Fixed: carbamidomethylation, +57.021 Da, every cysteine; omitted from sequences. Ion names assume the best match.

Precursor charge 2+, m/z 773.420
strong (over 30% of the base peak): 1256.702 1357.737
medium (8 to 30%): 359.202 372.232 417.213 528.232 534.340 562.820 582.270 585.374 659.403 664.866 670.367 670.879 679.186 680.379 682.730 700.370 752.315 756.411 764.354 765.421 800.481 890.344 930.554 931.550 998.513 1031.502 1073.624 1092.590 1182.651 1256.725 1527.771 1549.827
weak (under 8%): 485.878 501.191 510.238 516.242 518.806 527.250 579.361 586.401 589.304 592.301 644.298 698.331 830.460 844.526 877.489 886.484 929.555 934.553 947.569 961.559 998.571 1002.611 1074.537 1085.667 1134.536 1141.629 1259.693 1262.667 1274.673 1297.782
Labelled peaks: 359.202 y3 +SPR, 585.374 y5 +LI, 930.554 y7 +MK(+86.04), 1256.702 y11, 1357.737 y12 +T, 1074.537 b10, 1274.673 b12 +IS, 1141.629 y10-H2O, 670.367 y12-H2O^2+, 670.879 y12-NH3^2+, 527.250 b6-H2O, 417.213 int(AMK(+86.04))
Best hit: TSTPSAAMK(+86.04)LISPR
Chance of being right: 0.85
Close rivals: none of these 0.15
PTMs: hydroxyisobutyrylation on K9
Formula: C66H116N18O22S
Theoretical neutral mass: 1544.8232 Da
Intensity explained: 38%
Cleavages seen: 7 of 13
Source protein: StAR-related lipid transfer protein 5 (Stard5, Q9EPQ7)
Residues: 101-114
Taxon: Mus musculus
Measured neutral mass: 1544.825 Da
Order not fixed by the main ion series: T1-S2, P4-A7, M8-K9, P13-R14

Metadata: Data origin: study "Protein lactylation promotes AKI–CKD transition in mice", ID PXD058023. The sample is from Mus musculus. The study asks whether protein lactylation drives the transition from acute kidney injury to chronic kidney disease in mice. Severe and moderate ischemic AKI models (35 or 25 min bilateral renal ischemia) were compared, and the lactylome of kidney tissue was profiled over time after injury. Conditions of this sample: material: kidney. The protease used was trypsin. The experiment used timsTOF Pro as its mass spectrometer. The software merged each recognised isotope cluster into one peak at charge 1.